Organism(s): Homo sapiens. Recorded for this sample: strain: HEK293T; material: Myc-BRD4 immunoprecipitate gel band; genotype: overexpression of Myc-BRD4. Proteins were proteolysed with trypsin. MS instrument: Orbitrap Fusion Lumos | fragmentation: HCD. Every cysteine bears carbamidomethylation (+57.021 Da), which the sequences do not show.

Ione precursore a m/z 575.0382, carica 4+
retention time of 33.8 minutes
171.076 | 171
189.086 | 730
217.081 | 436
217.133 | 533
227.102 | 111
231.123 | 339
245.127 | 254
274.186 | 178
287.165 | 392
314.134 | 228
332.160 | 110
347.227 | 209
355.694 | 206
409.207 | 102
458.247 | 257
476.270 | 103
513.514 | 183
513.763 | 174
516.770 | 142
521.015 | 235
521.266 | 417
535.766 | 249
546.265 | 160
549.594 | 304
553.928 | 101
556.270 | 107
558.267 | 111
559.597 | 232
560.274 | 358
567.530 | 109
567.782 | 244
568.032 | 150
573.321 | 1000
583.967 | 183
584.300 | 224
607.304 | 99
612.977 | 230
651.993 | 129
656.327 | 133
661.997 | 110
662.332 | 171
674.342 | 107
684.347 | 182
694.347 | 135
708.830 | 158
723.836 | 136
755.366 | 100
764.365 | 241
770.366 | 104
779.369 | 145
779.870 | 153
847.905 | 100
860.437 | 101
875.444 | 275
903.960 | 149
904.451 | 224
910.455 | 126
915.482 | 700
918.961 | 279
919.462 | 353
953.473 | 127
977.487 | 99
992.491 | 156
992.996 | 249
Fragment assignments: a2 (189.09), b2 (217.08), y5++ (287.17), b3 (314.13), PFS internal (332.16), y3 (347.23), y6++ (355.69), y4 (476.27), y18++++ (521.02), y18++++ iso1 (521.27), y5 (573.32), y15+++ (583.97), y15+++ iso1 (584.30), y16+++ (612.98), y17+++ (662.00), y17+++ iso1 (662.33), y18+++ (694.35), y15++ (875.44), y16-NH3++ (910.46), y16++ (918.96), y16++ iso1 (919.46), y17++ (992.49), y17++ iso1 (993.00)
Ranked matches: {"SEPFSPSLRPEPPKHPESIK with a calcium ion in place of two protons (+37.947 Da); the site is not settled": 0.40, "something unlisted": 0.60}